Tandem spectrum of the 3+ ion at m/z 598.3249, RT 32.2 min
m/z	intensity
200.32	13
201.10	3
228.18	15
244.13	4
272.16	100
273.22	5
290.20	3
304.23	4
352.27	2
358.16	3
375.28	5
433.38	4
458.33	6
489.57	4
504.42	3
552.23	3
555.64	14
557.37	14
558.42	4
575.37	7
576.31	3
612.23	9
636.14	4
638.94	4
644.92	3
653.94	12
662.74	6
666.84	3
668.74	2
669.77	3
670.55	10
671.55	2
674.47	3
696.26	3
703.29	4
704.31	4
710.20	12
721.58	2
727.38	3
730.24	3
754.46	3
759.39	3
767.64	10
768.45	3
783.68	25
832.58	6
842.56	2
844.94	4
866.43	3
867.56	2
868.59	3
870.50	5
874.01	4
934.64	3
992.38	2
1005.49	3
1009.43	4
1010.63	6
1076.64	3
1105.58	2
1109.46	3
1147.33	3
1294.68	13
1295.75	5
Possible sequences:
- NIFAAYDKSLLVADPR, almost certain
PTMs: none | Elemental formula: C82H129N21O24 | Calculated monoisotopic mass: 1791.9519 Da | Precursor error: +0.5 ppm | Intensity explained: 52% | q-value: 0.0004 | Precursor neutral mass: 1791.953 Da | Order taken from the database: N1-I2, Y6-K8, A13-D14, P15-R16
Identified fragments: 200.32 -> a(2); 228.18 -> b(2); 272.16 -> y(2); 375.28 -> b(3); 458.33 -> y(4); 557.37 -> y(5); 558.42 -> y(5) isotope; 638.94 -> y(11)++; 670.55 -> y(6); 671.55 -> y(6) isotope; 674.47 -> y(12)++; 710.20 -> y(13)++; 783.68 -> y(7) or y(14)++; 870.50 -> y(8); 1010.63 -> b(9)

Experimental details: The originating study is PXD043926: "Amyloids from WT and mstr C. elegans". The sample material stems from Caenorhabditis elegans. Conditions of this sample: strain: N2; genotype: wild type; material: whole worms; time: young adult; extract: amyloid enrichment (water-recovered, NaCl-precipitated insoluble fraction). Digest: trypsin. The instrument in this experiment was Orbitrap Fusion Lumos; ions were fragmented by HCD. Expect fragment mass errors of up to 0.5 m/z.